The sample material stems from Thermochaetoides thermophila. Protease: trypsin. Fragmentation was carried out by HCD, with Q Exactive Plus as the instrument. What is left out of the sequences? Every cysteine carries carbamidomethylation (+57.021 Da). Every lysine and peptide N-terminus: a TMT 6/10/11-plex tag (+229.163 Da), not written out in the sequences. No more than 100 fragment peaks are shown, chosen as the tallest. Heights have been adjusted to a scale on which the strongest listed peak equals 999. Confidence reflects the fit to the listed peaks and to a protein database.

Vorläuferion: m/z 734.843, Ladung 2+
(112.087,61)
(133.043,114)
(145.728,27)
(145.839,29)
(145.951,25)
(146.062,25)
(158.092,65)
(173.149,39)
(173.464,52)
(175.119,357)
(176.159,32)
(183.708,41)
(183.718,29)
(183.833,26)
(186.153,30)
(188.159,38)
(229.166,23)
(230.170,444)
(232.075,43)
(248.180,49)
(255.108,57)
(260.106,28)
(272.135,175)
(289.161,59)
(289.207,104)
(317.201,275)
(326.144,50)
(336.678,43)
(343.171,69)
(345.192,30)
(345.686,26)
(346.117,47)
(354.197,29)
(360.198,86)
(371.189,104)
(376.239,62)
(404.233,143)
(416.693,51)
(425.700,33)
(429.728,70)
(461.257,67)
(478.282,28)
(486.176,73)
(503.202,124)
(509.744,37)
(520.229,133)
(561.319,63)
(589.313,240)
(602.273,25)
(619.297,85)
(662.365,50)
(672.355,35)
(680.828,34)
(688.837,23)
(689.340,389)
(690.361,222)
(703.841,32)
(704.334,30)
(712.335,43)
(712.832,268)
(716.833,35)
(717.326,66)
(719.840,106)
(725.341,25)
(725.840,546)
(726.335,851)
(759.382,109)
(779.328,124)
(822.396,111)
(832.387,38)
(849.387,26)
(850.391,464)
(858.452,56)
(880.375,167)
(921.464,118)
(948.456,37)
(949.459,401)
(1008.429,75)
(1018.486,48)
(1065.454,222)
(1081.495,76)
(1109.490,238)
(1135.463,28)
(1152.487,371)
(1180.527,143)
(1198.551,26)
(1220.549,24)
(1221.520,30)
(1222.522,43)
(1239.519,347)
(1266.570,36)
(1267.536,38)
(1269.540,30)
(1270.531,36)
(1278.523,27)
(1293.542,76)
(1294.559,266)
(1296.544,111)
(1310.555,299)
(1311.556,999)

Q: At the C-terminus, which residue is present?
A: Arginine, R.

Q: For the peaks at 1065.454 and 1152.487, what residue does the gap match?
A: gap=87.033; residue=serine (S); residue mass=87.032

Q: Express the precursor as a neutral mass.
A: The neutral mass is 1467.671 Da, from (m/z − 1.00728) × 2.

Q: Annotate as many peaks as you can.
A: 175.119 y1 +R, 289.161 y2 +N, 360.198 y3 +A, 520.229 y4 +C, 619.297 y5 +V, 779.328 y6 +C, 880.375 y7 +T, 1008.429 y8 +Q, 1065.454 y9 +G, 1152.487 y10 +S, 317.201 b1 +S, 404.233 b2 +S, 461.257 b3 +G, 589.313 b4 +Q, 690.361 b5 +T, 850.391 b6 +C, 949.459 b7 +V, 1109.490 b8 +C, 1180.527 b9 +A, 1294.559 b10 +N, 158.092 y1-NH3, 272.135 y2-NH3, 343.171 y3-NH3, 503.202 y4-NH3, 602.273 y5-NH3, 1135.463 y10-NH3, 672.355 b5-H2O, 832.387 b6-H2O, 289.207 a1, 376.239 a2, 561.319 a4, 662.365 a5, 822.396 a6, 921.464 a7, 1081.495 a8, 1266.570 a10, 725.840 prec-H2O++, 726.335 prec-NH3++, 232.075 CA internal, 260.106 CV internal, 346.117 CAN internal, 112.087 imm. R-NH3, 133.043 imm. C(cam), 230.170 intact tag

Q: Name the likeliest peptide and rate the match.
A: SSGQTCVCANR
Confidence: confident
Alternatives: none in contention

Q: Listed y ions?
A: y1, y2, y3, y4, y5, y6, y7, y8, y9 and y10.

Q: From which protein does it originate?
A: Succinate-semialdehyde dehydrogenase (CTHT_0073510, G0SHV5, Chaetomium thermophilum), residues 290 to 300.